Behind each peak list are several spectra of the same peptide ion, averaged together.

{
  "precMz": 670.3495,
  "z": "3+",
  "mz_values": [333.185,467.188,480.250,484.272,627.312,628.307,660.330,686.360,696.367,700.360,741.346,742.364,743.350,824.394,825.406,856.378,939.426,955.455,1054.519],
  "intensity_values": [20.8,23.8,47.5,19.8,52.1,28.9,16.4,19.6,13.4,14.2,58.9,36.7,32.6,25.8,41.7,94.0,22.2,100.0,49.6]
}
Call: LLEQGDSVIVVDNFFTGR
Confidence: 99%
Mods: none
Calculated monoisotopic mass: 2008.0266 Da
Intensity explained: 74%
Bonds covered: 9 of 17
Order taken from the database: L1-Q4, G5-S7, V8-I9, T16-R18
Fragment ions: y3 333.185 | y4 480.250 | y5 627.312 | y6 741.346 | y7 856.378 | y8 955.455 | y9 1054.519 | b4 484.272 | b7 743.350 | b8-H2O 824.394 | y5 13C 628.307

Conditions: Sample organism: Zea mays. The method of fragmentation was CID.